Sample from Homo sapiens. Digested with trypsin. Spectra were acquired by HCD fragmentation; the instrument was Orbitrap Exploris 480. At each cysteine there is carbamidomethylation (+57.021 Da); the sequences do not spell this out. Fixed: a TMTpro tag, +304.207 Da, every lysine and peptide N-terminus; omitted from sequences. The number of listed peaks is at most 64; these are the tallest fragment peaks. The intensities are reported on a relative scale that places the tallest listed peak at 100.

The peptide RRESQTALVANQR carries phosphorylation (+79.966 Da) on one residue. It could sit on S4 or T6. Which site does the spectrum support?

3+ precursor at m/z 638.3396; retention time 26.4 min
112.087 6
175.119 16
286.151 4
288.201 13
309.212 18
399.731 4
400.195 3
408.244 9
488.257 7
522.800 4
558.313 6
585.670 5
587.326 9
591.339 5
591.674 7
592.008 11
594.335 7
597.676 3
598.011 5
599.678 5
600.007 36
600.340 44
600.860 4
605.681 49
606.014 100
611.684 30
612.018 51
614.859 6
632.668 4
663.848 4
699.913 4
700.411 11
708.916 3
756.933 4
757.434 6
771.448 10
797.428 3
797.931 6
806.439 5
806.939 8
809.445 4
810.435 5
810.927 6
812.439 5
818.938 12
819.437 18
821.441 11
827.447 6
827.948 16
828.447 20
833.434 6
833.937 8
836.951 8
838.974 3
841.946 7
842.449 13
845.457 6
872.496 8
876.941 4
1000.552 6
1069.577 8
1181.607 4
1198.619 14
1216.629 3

Compatible with y_8 at 872.496 and y_9 at 1000.552: S4. Not compatible: T6. The peptide is RRES(ph)QTALVANQR, with the modification on S4.

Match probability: 0.99
Assignments:
112.087 → R-NH3 immonium
175.119 → y_1
286.151 → y_2-NH3
309.212 → b_2^2+
400.195 → y_3-NH3
408.244 → b_4-H3PO4^2+
488.257 → y_4
522.800 → b_6-H3PO4^2+
558.313 → b_7-H3PO4^2+
587.326 → y_5
605.681 → p-H3PO4^3+
606.014 → p-H3PO4^3+ isotope
614.859 → b_8-H3PO4^2+
632.668 → p-NH3^3+
663.848 → b_8^2+
699.913 → b_10-H3PO4^2+
700.411 → y_6
756.933 → b_11-H3PO4^2+
757.434 → b_11-H3PO4^2+ isotope
771.448 → y_7
872.496 → y_8
1000.552 → y_9
1069.577 → y_10-H3PO4
1198.619 → y_11-H3PO4